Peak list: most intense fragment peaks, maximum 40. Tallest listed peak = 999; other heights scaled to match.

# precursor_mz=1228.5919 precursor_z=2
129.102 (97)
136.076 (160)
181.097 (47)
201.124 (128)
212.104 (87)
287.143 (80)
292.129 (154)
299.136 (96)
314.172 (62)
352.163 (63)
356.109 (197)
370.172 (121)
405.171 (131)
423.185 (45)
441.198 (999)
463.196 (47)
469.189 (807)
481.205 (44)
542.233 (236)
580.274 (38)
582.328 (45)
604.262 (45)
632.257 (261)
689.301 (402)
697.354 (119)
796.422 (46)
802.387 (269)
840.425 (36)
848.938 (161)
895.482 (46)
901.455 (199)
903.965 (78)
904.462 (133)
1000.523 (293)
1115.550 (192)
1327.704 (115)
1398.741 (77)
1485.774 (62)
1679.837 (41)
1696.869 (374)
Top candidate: [Gln->pyro-Glu]-QEDIYQPNSAVLDVVIFHRDD
ID confidence: near certain, 99%
Close rivals: none found
PTMs: cyclisation to pyroglutamate on the N-terminus
Molecular formula: C109H162N28O37
Calculated mass: 2455.1656 Da
Intensity explained: 88%
Cleavages seen: 14 of 20
Protein match: Allergen Cr-PI (LOC103514781, A0A1S4EI64)
Organism: Diaphorina citri
Measured neutral mass: 2455.169 Da
Peaks accounted for: 136.076: imm. Y, 212.104: internal PN, 292.129: internal YQ, 299.136: internal PNS, 314.172: internal DVV, 356.109: b3, 370.172: internal PNSA, 405.171: y3, 441.198: a4, 469.189: b4, 542.233: y4, 582.328: internal PNSAVL, 604.262: a5, 632.257: b5, 689.301: y5, 802.387: y6, 840.425: y15-17^2, 848.938: y15^2, 901.455: y7, 903.965: y16-18^2, 904.462: y16-17^2, 1000.523: y8, 1115.550: y9, 1327.704: y11, 1398.741: y12, 1485.774: y13, 1679.837: y15-17, 1696.869: y15

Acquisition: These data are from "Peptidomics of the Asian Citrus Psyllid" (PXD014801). Sample species: Diaphorina citri. Enzyme: none (no digestion step). Measured on Orbitrap Fusion Lumos.